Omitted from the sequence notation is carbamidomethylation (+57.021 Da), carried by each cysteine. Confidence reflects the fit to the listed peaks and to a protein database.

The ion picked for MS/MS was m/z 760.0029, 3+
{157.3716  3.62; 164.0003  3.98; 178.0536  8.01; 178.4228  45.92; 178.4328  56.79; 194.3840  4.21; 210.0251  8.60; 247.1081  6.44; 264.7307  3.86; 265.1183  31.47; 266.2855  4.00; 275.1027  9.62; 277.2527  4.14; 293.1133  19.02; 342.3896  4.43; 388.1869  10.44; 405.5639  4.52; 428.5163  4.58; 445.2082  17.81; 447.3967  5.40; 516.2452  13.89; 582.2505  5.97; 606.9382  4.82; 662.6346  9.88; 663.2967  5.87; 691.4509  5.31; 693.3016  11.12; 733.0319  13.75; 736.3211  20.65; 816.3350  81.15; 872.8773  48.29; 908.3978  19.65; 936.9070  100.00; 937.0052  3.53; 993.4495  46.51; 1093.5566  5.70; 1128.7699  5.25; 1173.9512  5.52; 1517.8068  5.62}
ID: EYLGAICSCTCFGGQRGWR 90%
Formula: C96H144N30O29S3 | Calculated mass: 2276.9878 Da | Intensity explained: 64% | Bonds covered: 6 of 18 | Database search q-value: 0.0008 | Species: Homo sapiens | Neutral mass: 2276.987 Da | Residues whose order the peaks leave open: E1-Y2, S8-R19
Peak annotations: y16^2 (936.9070) | y13^2 (816.3350) | y14^2 (872.8773) | y17^2 (993.4495) | a2 (265.1183) | y12^2 (736.3211) | y15^2 (908.3978) | b2 (293.1133) | b4-H2O (445.2082) | b5-H2O (516.2452) | b3-H2O (388.1869) | y17^3 (662.6346) | b2-H2O (275.1027)

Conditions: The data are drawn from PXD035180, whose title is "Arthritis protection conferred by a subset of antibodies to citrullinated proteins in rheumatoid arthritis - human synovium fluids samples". The analysed material came from Homo sapiens. Sample details: material: synovial fluid, immunoprecipitated; clinical group: rheumatoid arthritis. Digest: trypsin. Acquisition details: instrument Orbitrap Fusion Lumos, fragmentation HCD.